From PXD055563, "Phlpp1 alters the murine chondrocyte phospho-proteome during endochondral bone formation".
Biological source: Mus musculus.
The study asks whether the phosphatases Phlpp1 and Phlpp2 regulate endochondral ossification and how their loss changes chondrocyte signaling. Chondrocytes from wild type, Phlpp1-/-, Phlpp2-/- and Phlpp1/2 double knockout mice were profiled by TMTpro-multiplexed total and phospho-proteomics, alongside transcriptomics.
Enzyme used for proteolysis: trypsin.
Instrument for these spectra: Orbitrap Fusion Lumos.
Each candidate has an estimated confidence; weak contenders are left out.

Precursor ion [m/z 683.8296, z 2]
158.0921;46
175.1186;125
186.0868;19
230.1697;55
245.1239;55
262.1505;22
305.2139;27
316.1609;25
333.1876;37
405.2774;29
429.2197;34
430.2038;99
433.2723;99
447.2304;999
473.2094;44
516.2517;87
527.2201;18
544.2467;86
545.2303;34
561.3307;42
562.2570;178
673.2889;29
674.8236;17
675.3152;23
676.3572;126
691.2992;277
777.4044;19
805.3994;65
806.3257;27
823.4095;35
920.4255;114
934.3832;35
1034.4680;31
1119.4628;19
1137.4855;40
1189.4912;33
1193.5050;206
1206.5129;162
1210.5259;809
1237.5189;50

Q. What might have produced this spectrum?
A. (tmtpro)-QQDEN(deam)NASR (confidence 99%)

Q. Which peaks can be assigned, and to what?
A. 158.09 -> y1-NH3; 175.12 -> y1; 186.09 -> internal NA; 245.12 -> y2-NH3; 262.15 -> y2; 305.21 -> tag ion; 316.16 -> y3-NH3; 333.19 -> y3; 405.28 -> a1; 429.22 -> y4-H2O; 430.20 -> y4-NH3; 433.27 -> b1; 447.23 -> y4; 544.25 -> y5-H2O; 545.23 -> y5-NH3; 561.33 -> b2; 562.26 -> y5; 673.29 -> y6-H2O; 674.82 -> precursor-H2O++; 675.32 -> precursor-NH3++; 676.36 -> b3; 691.30 -> y6; 777.40 -> a4; 805.40 -> b4; 806.33 -> y7; 920.43 -> b5; 934.38 -> y8; 1034.47 -> b6

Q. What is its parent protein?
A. Serine/threonine-protein kinase 26 (Stk26, Q99JT2), residues 366 to 374.